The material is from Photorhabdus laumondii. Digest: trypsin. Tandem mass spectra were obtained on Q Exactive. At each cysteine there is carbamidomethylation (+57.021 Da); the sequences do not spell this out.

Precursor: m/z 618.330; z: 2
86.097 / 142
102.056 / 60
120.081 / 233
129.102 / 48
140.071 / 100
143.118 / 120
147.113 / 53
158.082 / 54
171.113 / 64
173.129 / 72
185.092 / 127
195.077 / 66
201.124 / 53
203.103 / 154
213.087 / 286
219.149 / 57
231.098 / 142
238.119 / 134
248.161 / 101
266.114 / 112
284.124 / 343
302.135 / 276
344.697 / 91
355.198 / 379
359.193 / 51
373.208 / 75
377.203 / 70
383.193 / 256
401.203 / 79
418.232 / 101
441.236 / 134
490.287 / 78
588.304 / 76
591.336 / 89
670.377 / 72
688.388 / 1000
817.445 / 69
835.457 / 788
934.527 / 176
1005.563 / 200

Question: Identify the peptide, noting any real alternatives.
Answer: ETAVFPTLETK
How sure: 99%

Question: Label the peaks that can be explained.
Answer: 86.097 is L/I immonium | 102.056 is a1 | 120.081 is F immonium | 129.102 is y1-H2O | 143.118 is internal AV-CO | 147.113 is y1 | 171.113 is internal AV | 203.103 is a2 | 213.087 is b2-H2O | 231.098 is b2 | 248.161 is y2 | 284.124 is b3-H2O | 302.135 is b3 | 344.697 is y6++ | 359.193 is y3-H2O | 373.208 is a4 | 377.203 is y3 | 383.193 is b4-H2O | 401.203 is b4 | 418.232 is y7++ | 441.236 is internal PTLE | 490.287 is y4 | 591.336 is y5 | 670.377 is y6-H2O | 688.388 is y6 | 817.445 is y7-H2O | 835.457 is y7 | 934.527 is y8 | 1005.563 is y9

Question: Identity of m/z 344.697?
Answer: The peak at m/z 344.697 is assigned to y6++, which represents the last 6 residues (PTLETK), charge 2+.

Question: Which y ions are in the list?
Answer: y1, y2, y3, y4, y5, y6, y7, y8 and y9.